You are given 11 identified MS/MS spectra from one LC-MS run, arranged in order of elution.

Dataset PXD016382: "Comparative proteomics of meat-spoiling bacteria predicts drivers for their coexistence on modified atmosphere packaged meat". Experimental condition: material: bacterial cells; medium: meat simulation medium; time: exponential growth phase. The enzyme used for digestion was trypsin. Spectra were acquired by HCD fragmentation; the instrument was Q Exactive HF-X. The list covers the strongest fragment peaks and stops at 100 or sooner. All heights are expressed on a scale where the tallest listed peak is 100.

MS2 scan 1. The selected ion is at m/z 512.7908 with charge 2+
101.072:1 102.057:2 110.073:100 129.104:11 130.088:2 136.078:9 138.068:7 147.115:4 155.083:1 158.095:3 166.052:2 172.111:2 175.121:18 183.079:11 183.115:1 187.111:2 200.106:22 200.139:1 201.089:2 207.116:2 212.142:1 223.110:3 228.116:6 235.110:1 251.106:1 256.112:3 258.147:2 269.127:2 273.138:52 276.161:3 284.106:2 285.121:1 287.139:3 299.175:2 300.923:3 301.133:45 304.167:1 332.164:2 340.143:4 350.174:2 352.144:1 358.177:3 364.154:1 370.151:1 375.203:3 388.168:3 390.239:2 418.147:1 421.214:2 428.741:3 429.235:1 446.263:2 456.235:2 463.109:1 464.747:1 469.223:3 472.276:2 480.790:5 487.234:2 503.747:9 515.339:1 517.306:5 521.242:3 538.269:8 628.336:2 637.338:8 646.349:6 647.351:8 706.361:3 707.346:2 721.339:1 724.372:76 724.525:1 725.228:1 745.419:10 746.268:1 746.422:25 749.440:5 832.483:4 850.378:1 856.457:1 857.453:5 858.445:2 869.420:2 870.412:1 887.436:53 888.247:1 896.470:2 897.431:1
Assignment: KM[Oxidation]AYQVIR
Chance of being right: 0.90
Runners-up: -
Chemical formula: C45H77N13O12S
Share of listed intensity explained: 6%
Identified fragments:
y(1)	175.121
y(4)	515.339
y(6)	749.440
y(7)	896.470
y(1)-NH3	158.095
Q immonium	101.072
Y immonium	136.078

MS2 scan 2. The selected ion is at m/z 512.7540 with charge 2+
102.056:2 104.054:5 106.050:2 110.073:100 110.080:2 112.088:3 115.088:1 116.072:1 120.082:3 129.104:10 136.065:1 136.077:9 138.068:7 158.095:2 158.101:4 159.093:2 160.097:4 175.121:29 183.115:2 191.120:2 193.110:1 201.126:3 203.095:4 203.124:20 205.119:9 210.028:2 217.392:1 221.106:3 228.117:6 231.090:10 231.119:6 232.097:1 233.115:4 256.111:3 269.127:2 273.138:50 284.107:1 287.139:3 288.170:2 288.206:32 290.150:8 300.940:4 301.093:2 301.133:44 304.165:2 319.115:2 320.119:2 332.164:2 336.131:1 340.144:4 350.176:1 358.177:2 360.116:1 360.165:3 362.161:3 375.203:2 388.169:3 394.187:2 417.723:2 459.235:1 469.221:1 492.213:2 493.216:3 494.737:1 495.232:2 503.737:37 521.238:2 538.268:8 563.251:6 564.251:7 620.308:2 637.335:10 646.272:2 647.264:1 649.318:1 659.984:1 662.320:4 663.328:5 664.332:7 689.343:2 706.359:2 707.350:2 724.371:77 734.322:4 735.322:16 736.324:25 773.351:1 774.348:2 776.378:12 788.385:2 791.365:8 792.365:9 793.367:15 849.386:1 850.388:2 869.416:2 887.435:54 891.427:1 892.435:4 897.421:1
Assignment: HYSVYAER
Chance of being right: 0.99
Runners-up: -
Chemical formula: C46H65N13O14
Share of listed intensity explained: 52%
Identified fragments:
y(1)	175.121
y(2)	304.165
y(3)	375.203
y(4)	538.268
y(5)	637.335
y(6)	724.371
y(7)	887.435
b(2)	301.133
b(3)	388.169
b(7)	850.388
y(1)-NH3	158.095
y(2)-NH3	287.139
y(3)-NH3	358.177
y(4)-NH3	521.238
y(5)-NH3	620.308
y(6)-H2O	706.359
y(6)-NH3	707.350
b(4)-H2O	469.221
a(2)	273.138
int YSV-H2O	332.164
int YSV	350.176
E immonium	102.056
H immonium	110.073
R-NH3 immonium	112.088
Y immonium	136.077
Probable co-eluting peptide: MVEVASDDR [z=2] - b(2) 231.119, y(2) 290.150, b(3) 360.165, b(4) 459.235, y(4) 492.213, y(5) 563.251, y(6) 662.320, y(7) 791.365

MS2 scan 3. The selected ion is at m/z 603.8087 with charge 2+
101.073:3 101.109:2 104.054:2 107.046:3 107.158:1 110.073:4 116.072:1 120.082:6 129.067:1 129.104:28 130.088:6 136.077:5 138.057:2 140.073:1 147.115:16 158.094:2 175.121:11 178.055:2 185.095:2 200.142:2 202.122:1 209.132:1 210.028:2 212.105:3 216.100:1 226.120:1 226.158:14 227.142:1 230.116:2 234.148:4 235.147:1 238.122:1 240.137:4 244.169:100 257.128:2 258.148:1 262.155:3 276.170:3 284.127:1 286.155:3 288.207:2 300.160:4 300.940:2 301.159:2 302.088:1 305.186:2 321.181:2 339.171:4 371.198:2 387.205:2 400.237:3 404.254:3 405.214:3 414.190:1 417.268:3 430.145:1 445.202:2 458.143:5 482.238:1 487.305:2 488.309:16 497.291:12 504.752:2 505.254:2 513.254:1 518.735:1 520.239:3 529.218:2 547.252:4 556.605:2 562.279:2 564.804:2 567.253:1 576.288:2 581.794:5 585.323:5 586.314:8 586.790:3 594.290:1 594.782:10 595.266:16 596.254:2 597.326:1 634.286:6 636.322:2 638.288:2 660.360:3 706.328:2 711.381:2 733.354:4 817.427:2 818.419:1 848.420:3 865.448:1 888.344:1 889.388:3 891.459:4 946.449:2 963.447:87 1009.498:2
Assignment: IFRNEGMDPK
Chance of being right: 0.99
Runners-up: -
Chemical formula: C52H83N15O16S
Share of listed intensity explained: 52%
Identified fragments:
y(1)	147.115
y(2)	244.169
y(8)	946.449
b(3)	417.268
b(5)	660.360
b(7)	848.420
b(8)	963.447
y(1)-H2O	129.104
y(1)-NH3	130.088
y(2)-H2O	226.158
y(2)-NH3	227.142
b(3)-NH3	400.237
K immonium	101.109
M immonium	104.054
F immonium	120.082

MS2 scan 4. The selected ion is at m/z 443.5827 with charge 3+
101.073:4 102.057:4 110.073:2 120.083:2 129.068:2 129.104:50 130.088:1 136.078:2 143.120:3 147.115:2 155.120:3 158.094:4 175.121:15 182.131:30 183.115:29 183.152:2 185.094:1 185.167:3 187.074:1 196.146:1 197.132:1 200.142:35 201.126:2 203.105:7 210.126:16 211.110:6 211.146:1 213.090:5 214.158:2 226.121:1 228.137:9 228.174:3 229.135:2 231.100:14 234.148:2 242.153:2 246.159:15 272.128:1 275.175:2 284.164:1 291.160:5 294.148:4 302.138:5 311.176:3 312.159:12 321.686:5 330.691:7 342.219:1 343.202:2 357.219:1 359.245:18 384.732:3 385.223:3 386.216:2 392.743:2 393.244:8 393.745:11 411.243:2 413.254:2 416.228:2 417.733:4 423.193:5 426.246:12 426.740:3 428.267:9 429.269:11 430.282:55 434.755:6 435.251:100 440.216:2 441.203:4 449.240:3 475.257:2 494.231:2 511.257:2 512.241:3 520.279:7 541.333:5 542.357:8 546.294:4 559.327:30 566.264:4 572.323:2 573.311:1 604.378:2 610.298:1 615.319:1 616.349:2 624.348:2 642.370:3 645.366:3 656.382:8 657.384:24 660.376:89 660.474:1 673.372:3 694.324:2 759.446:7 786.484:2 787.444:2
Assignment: NADKLGPIASQSK
Chance of being right: 0.90
Runners-up: -
Chemical formula: C56H97N17O20
Share of listed intensity explained: 10%
Identified fragments:
y(1)	147.115
y(2)	234.148
y(4)	449.240
y(5)	520.279
y(8)	787.444
y(11)(2+)	572.323
y(1)-H2O	129.104
y(1)-NH3	130.088
y(8)-H2O(2+)	385.223
b(6)-H2O(2+)	291.160
a(2)	158.094
Q immonium	101.073

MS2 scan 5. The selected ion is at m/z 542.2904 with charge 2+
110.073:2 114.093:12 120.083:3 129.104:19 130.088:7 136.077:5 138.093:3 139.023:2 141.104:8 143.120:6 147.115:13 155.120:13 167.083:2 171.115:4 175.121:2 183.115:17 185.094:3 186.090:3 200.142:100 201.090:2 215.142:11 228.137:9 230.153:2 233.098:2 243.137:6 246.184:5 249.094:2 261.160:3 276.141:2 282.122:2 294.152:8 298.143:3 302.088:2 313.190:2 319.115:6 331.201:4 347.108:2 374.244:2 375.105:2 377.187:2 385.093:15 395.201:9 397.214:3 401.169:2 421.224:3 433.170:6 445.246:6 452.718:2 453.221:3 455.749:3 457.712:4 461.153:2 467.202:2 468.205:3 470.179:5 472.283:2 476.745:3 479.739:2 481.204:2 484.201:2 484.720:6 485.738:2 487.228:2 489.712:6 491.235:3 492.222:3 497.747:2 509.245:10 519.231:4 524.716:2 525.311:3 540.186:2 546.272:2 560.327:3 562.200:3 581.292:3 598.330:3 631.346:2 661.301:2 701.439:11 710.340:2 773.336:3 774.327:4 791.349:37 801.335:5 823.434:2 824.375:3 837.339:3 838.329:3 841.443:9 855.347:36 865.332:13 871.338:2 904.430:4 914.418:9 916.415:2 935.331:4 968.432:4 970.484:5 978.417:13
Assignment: IESGHWLNK
Chance of being right: 0.90
Runners-up: -
Chemical formula: C49H74N14O14
Share of listed intensity explained: 15%
Taxon: Leuconostoc gelidum
Identified fragments:
y(1)	147.115
y(2)	261.160
y(3)	374.244
y(4)	560.327
y(7)	841.443
y(7)(2+)	421.224
y(8)	970.484
b(2)	243.137
b(6)	710.340
y(1)-H2O	129.104
y(1)-NH3	130.088
y(7)-H2O	823.434
y(8)-H2O(2+)	476.745
a(2)	215.142
H immonium	110.073

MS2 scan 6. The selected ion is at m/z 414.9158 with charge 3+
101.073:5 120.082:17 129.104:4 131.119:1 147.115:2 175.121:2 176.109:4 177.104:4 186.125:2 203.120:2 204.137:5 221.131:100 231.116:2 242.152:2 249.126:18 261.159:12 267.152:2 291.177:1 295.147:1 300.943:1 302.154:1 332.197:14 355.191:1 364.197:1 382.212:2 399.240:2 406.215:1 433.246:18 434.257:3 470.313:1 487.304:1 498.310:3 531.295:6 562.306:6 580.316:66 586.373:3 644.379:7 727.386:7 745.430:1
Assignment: KVGNVTLDQIR
Chance of being right: 0.90
Runners-up: -
Chemical formula: C53H95N17O17
Share of listed intensity explained: 9%
Identified fragments:
y(1)	175.121
y(4)	531.295
y(5)	644.379
y(6)	745.430
b(4)	399.240
b(5)	498.310
b(4)-NH3	382.212
b(6)-H2O(2+)	291.177
a(5)	470.313
Q immonium	101.073

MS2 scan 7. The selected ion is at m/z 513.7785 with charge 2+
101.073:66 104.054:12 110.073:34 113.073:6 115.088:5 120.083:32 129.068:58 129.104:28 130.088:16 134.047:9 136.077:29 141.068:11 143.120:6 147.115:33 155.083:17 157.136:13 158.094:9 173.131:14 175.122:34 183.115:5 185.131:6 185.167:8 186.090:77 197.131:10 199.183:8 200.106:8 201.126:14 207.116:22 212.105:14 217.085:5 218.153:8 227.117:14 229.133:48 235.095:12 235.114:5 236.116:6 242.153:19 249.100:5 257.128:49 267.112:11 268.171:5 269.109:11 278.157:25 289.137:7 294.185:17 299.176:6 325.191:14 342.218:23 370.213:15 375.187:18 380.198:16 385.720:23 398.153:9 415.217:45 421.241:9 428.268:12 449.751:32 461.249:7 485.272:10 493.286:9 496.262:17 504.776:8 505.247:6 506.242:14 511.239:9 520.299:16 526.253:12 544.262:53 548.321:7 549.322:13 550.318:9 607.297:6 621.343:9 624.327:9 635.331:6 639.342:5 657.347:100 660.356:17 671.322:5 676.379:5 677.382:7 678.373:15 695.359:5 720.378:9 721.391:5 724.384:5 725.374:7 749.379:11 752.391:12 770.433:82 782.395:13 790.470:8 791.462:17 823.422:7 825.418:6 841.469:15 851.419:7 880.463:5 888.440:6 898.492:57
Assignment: GAGALLEHMK
Chance of being right: 0.99
Runners-up: -
Chemical formula: C44H75N13O13S
Share of listed intensity explained: 62%
Taxon: Leuconostoc gelidum
Identified fragments:
y(1)	147.115
y(2)	278.157
y(3)	415.217
y(4)	544.262
y(5)	657.347
y(6)	770.433
y(6)(2+)	385.720
y(7)	841.469
y(7)(2+)	421.241
y(8)	898.492
y(8)(2+)	449.751
y(9)(2+)	485.272
b(2)	129.068
b(3)	186.090
b(4)	257.128
b(5)	370.213
y(1)-H2O	129.104
y(1)-NH3	130.088
y(4)-H2O	526.253
y(5)-H2O	639.342
a(2)	101.073
a(3)	158.094
a(4)	229.133
a(5)	342.218
prec-H2O(2+)	504.776
int AL-CO	157.136
int AL	185.131
int AGA	200.106
int GAL	242.153
int EH-H2O	249.100
int EH	267.112
int HM	269.109
int LEH	380.198
int EHM	398.153
int LLEH	493.286
int LEHM	511.239
M immonium	104.054
H immonium	110.073

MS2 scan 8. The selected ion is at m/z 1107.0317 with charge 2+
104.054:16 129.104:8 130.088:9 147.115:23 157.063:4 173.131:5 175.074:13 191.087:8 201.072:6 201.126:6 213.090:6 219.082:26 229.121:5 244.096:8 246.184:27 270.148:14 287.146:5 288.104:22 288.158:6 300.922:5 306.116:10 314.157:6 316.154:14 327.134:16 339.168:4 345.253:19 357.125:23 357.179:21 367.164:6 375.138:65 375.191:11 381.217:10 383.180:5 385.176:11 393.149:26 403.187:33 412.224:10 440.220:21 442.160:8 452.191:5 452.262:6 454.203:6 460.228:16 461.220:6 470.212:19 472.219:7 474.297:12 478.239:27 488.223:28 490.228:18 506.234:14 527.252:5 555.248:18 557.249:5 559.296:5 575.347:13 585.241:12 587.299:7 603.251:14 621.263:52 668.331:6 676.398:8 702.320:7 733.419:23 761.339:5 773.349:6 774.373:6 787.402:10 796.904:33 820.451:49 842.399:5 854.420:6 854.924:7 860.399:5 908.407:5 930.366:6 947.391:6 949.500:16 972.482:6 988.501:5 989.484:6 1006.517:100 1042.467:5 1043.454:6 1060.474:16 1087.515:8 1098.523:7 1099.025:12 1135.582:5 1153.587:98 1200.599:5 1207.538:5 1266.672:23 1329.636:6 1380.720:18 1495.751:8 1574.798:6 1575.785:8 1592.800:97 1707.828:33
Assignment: MSSSIDPDNLFGESGTTEVVK
Chance of being right: 0.99
Runners-up: -
Chemical formula: C93H149N23O37S
Share of listed intensity explained: 78%
Taxon: Leuconostoc gelidum
Identified fragments:
y(1)	147.115
y(2)	246.184
y(3)	345.253
y(4)	474.297
y(5)	575.347
y(6)	676.398
y(7)	733.419
y(8)	820.451
y(9)	949.500
y(10)	1006.517
y(11)	1153.587
y(12)	1266.672
y(13)	1380.720
y(14)	1495.751
y(15)	1592.800
y(15)(2+)	796.904
y(16)	1707.828
y(16)(2+)	854.420
b(2)	219.082
b(3)	306.116
b(4)	393.149
b(5)	506.234
b(6)	621.263
b(9)	947.391
b(10)	1060.474
b(11)	1207.538
y(1)-H2O	129.104
y(1)-NH3	130.088
y(10)-H2O	988.501
y(10)-NH3	989.484
y(11)-H2O	1135.582
y(15)-H2O	1574.798
y(15)-NH3	1575.785
b(2)-H2O	201.072
b(3)-H2O	288.104
b(4)-H2O	375.138
b(5)-H2O	488.223
b(6)-H2O	603.251
b(9)-NH3	930.366
b(10)-H2O	1042.467
b(10)-NH3	1043.454
a(2)	191.087
a(5)	478.239
prec-NH3(2+)	1098.523
int SS-H2O	157.063
int SI-CO	173.131
int SS	175.074
int SI	201.126
int DP	213.090
int ID	229.121
int SSI-H2O	270.148
int SSI	288.158
int SID	316.154
int PDN	327.134
int SSSI	375.191
int SSID	403.187
int PDNL	440.220
int DPDN	442.160
M immonium	104.054
y(16)(2+) iso1	854.924
prec-NH3(2+) iso1	1099.025

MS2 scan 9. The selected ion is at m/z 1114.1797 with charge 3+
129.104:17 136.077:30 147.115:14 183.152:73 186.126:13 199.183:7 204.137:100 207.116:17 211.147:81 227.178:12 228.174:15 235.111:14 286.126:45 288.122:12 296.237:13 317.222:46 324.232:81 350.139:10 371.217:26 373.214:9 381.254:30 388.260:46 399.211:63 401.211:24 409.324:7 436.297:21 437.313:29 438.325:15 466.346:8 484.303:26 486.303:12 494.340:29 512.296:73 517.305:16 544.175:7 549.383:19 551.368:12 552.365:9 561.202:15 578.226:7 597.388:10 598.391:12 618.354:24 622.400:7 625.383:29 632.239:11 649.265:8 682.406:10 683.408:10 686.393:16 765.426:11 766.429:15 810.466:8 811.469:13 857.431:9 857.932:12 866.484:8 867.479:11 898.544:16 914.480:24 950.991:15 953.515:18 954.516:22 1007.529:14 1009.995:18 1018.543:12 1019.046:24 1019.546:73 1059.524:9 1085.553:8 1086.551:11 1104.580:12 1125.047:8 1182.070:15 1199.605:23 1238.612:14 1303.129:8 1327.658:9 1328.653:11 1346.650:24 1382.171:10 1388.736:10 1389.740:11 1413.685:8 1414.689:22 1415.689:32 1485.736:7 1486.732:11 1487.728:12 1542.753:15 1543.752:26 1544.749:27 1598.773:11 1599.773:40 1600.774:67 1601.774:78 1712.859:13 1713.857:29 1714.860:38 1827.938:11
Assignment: YADNNASELNMVFQFEHMGLDNNPNSALGK
Chance of being right: 0.90
Runners-up: -
Chemical formula: C143H214N40O49S2
Share of listed intensity explained: 24%
Taxon: Leuconostoc gelidum
Identified fragments:
y(1)	147.115
y(2)	204.137
y(3)	317.222
y(4)	388.260
y(7)	686.393
y(9)	914.480
y(18)(2+)	1009.995
y(19)(2+)	1059.524
y(20)(2+)	1125.047
y(21)(2+)	1182.070
y(22)(2+)	1238.612
y(23)(2+)	1303.129
y(24)(2+)	1346.650
y(25)(2+)	1382.171
b(2)	235.111
b(3)	350.139
b(5)	578.226
b(6)	649.265
y(1)-H2O	129.104
y(2)-H2O	186.126
b(5)-NH3	561.202
b(6)-NH3	632.239
a(2)	207.116
int ASE	288.122
int ASEL	401.211
Y immonium	136.077

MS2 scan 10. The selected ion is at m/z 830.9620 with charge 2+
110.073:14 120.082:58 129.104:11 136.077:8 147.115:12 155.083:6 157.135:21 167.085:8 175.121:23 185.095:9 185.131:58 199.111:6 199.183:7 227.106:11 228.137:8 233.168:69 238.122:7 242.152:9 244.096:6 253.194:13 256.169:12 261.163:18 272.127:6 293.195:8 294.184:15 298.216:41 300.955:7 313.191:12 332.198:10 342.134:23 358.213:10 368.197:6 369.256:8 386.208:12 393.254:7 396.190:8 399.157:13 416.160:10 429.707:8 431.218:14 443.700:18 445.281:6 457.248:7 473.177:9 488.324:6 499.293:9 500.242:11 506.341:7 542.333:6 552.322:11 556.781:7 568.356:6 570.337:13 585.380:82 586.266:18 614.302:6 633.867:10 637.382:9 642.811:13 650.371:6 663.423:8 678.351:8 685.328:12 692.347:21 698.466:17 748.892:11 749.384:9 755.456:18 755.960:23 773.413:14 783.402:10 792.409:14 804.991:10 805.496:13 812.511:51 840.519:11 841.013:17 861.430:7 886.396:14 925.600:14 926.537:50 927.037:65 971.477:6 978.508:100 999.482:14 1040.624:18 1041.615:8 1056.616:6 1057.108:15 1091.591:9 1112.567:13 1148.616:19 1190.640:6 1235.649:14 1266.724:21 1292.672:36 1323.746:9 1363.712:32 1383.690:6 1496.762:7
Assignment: LAIAGSGLPEDMLVFK
Chance of being right: 0.99
Runners-up: -
Chemical formula: C76H125N17O22S
Share of listed intensity explained: 36%
Taxon: Leuconostoc gelidum
Identified fragments:
y(1)	147.115
y(2)	294.184
y(3)	393.254
y(4)	506.341
y(5)	637.382
y(8)	978.508
y(9)	1091.591
y(10)	1148.616
y(11)	1235.649
y(12)	1292.672
y(13)	1363.712
b(2)	185.131
b(3)	298.216
b(4)	369.256
b(7)	570.337
y(1)-H2O	129.104
b(7)-H2O	552.322
a(2)	157.135
a(7)	542.333
int IAG	242.152
int AIA	256.169
int AIAG	313.191
int PED	342.134
int PEDM	473.177
int PEDML	586.266
int PEDMLV	685.328
F immonium	120.082

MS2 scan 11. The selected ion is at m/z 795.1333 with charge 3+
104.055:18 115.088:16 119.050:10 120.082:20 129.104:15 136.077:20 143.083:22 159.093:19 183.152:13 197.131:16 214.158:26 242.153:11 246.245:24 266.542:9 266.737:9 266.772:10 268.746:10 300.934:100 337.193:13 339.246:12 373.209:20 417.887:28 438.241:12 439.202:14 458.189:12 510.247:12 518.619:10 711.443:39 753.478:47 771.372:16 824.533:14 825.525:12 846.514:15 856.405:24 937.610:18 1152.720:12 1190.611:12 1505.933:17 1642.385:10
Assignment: QLMTAFWPGSLTIILPIKPEK
Chance of being right: 0.90
Runners-up: -
Chemical formula: C114H183N25O28S
Share of listed intensity explained: 38%
Taxon: Leuconostoc gelidum
Identified fragments:
y(3)	373.209
y(6)	711.443
y(7)	824.533
y(8)	937.610
y(14)	1505.933
y(14)(2+)	753.478
y(15)(2+)	846.514
b(2)	242.153
y(1)-H2O	129.104
a(2)	214.158
M immonium	104.055
F immonium	120.082
W immonium	159.093